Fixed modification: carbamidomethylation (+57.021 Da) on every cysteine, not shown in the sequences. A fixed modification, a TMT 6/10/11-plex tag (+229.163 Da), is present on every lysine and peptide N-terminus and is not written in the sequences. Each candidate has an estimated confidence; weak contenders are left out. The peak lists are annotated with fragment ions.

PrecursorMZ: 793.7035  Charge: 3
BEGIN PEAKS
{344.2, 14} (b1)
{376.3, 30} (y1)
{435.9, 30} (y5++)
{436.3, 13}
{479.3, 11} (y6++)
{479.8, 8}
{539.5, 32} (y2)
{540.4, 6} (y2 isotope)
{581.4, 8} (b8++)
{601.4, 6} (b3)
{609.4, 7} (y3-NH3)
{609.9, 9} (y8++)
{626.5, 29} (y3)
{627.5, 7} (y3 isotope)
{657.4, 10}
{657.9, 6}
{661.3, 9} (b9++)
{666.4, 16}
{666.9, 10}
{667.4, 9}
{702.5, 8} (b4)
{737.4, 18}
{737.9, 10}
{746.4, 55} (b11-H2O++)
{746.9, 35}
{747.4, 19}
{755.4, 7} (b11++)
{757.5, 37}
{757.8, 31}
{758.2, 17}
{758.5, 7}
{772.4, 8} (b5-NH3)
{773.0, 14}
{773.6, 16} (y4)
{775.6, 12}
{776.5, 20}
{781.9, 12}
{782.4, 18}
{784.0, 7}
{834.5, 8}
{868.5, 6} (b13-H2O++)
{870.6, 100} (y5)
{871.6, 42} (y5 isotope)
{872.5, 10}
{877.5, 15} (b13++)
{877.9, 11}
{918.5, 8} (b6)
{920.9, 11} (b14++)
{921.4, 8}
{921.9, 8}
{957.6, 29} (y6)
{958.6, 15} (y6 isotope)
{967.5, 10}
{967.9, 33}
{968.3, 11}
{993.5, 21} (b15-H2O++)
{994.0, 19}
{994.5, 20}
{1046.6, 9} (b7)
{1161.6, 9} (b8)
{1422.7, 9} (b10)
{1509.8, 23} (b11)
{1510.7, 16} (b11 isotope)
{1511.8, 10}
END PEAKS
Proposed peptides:
#1 NPCTSEQN(deam)CTSPFSYK - 0.95
Elemental formula: C95[13C]8H157N23[15N]2O35S2 | Calculated mass: 2378.0924 Da | Explained intensity: 56% | Cleavages seen: 13 of 15 | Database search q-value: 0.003 | Order not shown by the fragments: P2-C3, S5-E6

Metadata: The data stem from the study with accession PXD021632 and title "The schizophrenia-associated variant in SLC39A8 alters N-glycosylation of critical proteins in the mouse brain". Sample conditions: organism: Mus musculus; material: cerebral cortex; time: adult; extract: N-glycopeptides (HILIC and multi-lectin enrichment, PNGase F deglycosylated); fraction: 8. Proteolysis: trypsin. Acquisition: CID on Orbitrap Fusion Lumos. Fragments were measured at unit resolution, so match them within 0.5 m/z.